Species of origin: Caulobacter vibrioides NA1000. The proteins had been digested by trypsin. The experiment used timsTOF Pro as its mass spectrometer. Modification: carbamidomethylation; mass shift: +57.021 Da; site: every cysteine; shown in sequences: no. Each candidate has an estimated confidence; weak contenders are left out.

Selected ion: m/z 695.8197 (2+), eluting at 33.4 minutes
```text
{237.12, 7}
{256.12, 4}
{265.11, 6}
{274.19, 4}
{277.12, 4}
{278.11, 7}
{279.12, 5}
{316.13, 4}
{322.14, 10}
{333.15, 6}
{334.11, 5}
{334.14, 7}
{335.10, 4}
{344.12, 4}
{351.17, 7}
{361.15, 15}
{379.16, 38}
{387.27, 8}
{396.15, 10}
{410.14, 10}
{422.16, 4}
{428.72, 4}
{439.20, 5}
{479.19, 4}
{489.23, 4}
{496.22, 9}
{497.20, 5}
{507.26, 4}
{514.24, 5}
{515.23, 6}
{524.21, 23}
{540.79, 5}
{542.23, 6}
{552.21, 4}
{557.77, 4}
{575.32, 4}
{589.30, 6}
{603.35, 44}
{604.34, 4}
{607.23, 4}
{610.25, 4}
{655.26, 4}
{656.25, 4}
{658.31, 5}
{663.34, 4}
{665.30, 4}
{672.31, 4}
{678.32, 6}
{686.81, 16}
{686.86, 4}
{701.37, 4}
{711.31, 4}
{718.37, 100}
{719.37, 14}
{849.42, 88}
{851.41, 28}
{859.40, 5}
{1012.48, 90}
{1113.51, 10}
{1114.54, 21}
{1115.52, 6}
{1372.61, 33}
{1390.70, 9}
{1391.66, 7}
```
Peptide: GGYTYMDSELVR, near certain
Modified residues: none
Molecular formula: C60H91N15O21S
Matched intensity: 61%
Backbone bonds with an ion: 7 of 11
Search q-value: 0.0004
Source protein: TonB-dependent receptor (CCNA_00028, A0A0H3C5S7)
Protein's organism: Caulobacter vibrioides
Measured neutral mass: 1389.625 Da
Termini: one end was not made by the enzyme
Interpreted peaks: y2 (274.19), internal-GYT (322.14), internal-MDS (334.11), a4 (351.17), b4-H2O (361.15), b4 (379.16), y3 (387.27), internal-YMD (410.14), b5-H2O (524.21), b5 (542.23), y5 (603.35), b6-H2O (655.26), y11-H2O^2 (658.31), precursor-H2O^2 (686.81), y6 (718.37), y7 (849.42), y8 (1012.48), y9 (1113.51)